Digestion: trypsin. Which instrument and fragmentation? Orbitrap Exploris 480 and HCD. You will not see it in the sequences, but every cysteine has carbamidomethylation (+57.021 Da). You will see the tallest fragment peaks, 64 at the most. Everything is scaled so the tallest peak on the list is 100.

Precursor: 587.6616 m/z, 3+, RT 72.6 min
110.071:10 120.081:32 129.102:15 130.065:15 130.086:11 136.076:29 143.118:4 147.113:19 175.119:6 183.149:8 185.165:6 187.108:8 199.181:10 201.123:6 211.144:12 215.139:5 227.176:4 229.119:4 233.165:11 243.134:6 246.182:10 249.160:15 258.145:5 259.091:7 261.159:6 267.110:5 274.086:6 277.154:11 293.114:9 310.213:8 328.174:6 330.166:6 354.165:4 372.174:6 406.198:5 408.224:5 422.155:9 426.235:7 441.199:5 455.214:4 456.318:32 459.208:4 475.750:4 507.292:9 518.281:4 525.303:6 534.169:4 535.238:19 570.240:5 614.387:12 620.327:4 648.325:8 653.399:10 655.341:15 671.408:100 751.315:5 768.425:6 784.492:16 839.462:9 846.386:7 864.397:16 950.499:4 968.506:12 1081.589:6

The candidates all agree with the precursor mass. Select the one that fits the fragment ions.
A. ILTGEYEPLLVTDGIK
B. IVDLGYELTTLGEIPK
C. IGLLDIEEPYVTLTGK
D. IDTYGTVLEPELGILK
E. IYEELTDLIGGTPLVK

Select E (IYEELTDLIGGTPLVK).

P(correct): 99%
Peak labels: {"129.102": "y1-H2O", "130.086": "y1-NH3", "136.076": "immonium Y", "147.113": "y1", "183.149": "internal PL-CO", "199.181": "internal LI-CO", "201.123": "internal DL-CO", "211.144": "internal PL", "215.139": "internal LT", "227.176": "internal LI", "229.119": "internal DL", "243.134": "internal EL", "246.182": "y2", "249.160": "a2", "259.091": "internal EE", "277.154": "b2", "293.114": "internal YE", "310.213": "internal PLV", "330.166": "internal LTD", "354.165": "internal EEL-H2O", "372.174": "internal EEL", "406.198": "b3", "422.155": "internal YEE", "456.318": "y4", "459.208": "internal ELTD", "535.238": "b4", "614.387": "y6", "620.327": "a5", "648.325": "b5", "653.399": "y7-H2O", "671.408": "y7", "784.492": "y8", "846.386": "b7-H2O", "864.397": "b7"}